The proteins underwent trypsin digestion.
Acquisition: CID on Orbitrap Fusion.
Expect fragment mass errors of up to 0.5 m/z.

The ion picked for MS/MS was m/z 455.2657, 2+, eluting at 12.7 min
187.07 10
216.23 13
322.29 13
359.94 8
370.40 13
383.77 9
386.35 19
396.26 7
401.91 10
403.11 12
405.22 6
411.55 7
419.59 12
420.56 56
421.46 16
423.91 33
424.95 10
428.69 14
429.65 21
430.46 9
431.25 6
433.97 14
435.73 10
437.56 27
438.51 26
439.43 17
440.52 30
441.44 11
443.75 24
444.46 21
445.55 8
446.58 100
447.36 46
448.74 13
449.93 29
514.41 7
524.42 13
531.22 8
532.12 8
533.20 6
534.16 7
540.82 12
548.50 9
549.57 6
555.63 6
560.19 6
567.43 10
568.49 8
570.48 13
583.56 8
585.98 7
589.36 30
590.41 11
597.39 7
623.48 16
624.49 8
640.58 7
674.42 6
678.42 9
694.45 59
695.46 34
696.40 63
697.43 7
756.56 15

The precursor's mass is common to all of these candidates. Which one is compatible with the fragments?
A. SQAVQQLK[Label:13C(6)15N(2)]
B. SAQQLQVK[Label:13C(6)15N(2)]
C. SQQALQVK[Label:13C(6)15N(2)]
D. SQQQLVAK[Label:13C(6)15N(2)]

Option A. b and y ions matched to peaks: 8 for A, 2 for B, 3 for C and 4 for D.

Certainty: 98%
Identified fragments:
| m/z | ion |
|---|---|
| 216.23 | b2 |
| 386.35 | b4 |
| 396.26 | y3 |
| 446.58 | p-H2O++ |
| 514.41 | b5 |
| 524.42 | y4 |
| 623.48 | y5 |
| 624.49 | y5 isotope |
| 694.45 | y6 |
| 695.46 | y6 isotope |